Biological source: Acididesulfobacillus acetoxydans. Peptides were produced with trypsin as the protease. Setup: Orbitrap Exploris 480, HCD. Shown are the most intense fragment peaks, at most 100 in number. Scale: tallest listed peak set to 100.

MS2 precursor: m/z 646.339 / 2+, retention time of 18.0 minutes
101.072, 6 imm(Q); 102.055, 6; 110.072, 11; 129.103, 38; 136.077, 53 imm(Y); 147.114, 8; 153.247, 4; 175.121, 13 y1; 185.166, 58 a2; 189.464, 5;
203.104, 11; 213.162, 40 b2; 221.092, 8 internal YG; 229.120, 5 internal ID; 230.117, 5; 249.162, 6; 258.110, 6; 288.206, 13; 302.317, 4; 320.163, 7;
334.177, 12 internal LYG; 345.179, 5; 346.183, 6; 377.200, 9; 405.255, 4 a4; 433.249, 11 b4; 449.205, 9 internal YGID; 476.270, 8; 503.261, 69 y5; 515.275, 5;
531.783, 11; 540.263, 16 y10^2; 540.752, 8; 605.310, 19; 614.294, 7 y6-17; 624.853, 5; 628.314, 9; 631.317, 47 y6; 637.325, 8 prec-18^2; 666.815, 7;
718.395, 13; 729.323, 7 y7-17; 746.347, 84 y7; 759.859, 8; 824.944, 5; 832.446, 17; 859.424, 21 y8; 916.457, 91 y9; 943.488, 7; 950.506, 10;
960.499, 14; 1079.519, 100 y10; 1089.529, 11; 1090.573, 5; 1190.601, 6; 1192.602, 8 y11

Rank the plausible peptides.
VLYGIDQPSSGR - 0.99
Further peaks fit a co-eluting peptide: TTEQNLEVMAR/2 at m/z 646.32, with b2 203.104, y3 377.200, y4 476.270, y5 605.310, y6 718.395, y7 832.446, y8 960.499